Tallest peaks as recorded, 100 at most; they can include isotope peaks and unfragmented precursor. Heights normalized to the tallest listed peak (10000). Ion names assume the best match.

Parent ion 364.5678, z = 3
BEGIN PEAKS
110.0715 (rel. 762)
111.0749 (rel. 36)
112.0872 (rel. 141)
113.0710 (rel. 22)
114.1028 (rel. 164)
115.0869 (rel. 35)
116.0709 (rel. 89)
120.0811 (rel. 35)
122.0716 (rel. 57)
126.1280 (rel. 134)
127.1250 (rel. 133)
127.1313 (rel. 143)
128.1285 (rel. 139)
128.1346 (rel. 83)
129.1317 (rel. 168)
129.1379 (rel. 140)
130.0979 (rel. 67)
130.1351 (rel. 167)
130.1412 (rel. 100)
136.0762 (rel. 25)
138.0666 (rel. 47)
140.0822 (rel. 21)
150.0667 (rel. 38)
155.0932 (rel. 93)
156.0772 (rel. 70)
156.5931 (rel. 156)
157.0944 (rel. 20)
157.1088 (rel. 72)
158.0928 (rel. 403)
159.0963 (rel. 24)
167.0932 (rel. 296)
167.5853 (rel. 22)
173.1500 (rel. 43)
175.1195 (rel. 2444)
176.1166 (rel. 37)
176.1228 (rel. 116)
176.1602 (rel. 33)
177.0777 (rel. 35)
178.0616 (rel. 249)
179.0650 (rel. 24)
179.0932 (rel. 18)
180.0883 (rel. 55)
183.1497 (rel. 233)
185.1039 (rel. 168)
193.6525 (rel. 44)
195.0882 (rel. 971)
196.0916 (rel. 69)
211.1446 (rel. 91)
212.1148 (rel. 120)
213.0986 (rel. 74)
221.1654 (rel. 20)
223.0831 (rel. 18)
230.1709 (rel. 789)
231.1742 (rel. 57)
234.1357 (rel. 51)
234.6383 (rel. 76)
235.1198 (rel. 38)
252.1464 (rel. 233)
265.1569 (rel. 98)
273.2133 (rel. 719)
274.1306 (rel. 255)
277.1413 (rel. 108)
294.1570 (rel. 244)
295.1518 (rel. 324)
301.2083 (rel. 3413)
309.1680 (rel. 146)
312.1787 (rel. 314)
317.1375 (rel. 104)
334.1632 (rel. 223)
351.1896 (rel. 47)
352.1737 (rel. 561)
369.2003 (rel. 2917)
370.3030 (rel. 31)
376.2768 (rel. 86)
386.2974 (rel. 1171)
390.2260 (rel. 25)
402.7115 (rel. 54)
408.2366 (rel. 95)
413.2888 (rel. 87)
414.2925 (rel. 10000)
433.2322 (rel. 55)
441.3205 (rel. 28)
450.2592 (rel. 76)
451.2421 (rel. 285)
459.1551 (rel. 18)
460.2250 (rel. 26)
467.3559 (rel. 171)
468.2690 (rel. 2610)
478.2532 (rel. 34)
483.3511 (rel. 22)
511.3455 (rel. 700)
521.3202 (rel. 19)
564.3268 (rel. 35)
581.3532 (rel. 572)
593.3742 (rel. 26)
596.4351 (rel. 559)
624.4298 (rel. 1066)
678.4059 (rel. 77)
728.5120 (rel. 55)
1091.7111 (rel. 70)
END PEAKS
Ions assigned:
175.1195	y1
312.1787	y2
156.5931	y2++
369.2003	y3
185.1039	y3++
468.2690	y4
234.6383	y4++
581.3532	y5
678.4059	y6
301.2083	b1
414.2925	b2
511.3455	b3
624.4298	b4
157.1088	y1-H2O
158.0928	y1-NH3
295.1518	y2-NH3
351.1896	y3-H2O
352.1737	y3-NH3
450.2592	y4-H2O
451.2421	y4-NH3
564.3268	y5-NH3
273.2133	a1
386.2974	a2
483.3511	a3
596.4351	a4
167.0932	internal GH-CO
183.1497	internal LP-CO
195.0882	internal GH
211.1446	internal LP
294.1570	internal VGH
110.0715	immonium H
112.0872	immonium R-NH3
230.1709	whole tag
126.1280	tag reporter
127.1250	tag reporter
127.1313	tag reporter
128.1285	tag reporter
128.1346	tag reporter
129.1317	tag reporter
129.1379	tag reporter
130.1351	tag reporter
130.1412	tag reporter
111.0749	immonium H isotope
157.0944	y2++ isotope
159.0963	y1-NH3 isotope
176.1228	y1 isotope
196.0916	internal GH isotope
231.1742	whole tag isotope
Proposed peptide: [TMT6plex]-ALPLVGHR [99%]
Modifications: a TMT 6/10/11-plex tag on the N-terminus | Molecular formula: C47[13C]4H87N14[15N]O11 | Precursor error: +0.2 ppm | Share of listed intensity explained: 90% | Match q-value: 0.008 | Organism: Homo sapiens | Neutral mass: 1090.682 Da | Cleavage: one end was not made by the enzyme

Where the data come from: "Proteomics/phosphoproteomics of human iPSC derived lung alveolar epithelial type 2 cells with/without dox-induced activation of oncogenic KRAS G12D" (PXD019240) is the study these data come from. Organism of origin: Homo sapiens. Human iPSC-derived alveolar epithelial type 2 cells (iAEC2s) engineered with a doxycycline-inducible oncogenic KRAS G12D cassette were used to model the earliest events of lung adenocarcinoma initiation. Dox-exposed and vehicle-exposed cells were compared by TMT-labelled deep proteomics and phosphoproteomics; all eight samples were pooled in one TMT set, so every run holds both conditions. Digest: trypsin. Spectra from Q Exactive HF-X. Peaks come from MaxQuant's processed lists, in which most multiply charged fragments are given as 1+.